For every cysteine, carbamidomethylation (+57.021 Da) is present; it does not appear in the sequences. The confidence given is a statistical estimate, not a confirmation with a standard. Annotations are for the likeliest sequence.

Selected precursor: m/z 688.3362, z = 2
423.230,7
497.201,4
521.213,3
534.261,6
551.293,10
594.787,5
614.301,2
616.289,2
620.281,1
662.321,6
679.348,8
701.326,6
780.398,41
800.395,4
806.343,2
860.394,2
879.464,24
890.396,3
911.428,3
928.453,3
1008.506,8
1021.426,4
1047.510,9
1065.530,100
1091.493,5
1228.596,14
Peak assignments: 423.230 (y3); 551.293 (y4); 679.348 (y5); 780.398 (y6); 879.464 (y7); 1008.506 (y8); 1065.530 (y9); 1228.596 (y10); 497.201 (b4); 534.261 (y4-NH3); 662.321 (y5-NH3); 1047.510 (y9-H2O)
Possible identities:
* FYGEVTQQM[+31.9898]LK	85%
Elemental formula: C61H94N14O20S
Monoisotopic mass: 1374.6490 Da
Error: +6.5 ppm
Explained intensity: 84%
Bonds covered: 8 of 10
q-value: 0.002
Protein match: Phosphoribulokinase, chloroplastic (At1g32060, P25697)
Protein positions: 343-353
Organism: Arabidopsis thaliana
Observed mass: 1374.658 Da
Residues whose order the peaks leave open: M9-K11

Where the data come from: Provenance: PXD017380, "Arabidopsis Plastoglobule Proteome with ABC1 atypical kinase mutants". The sample was taken from Arabidopsis thaliana. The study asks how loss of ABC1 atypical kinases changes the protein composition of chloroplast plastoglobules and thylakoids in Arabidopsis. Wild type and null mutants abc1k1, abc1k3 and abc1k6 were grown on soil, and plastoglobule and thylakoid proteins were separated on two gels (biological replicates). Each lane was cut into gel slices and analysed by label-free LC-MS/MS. Recorded for this sample: strain: Col-0; time: 2.5 weeks growth; medium: soil, 16 hour photoperiod. Cleaved with trypsin. Mass spectrometer: Q Exactive.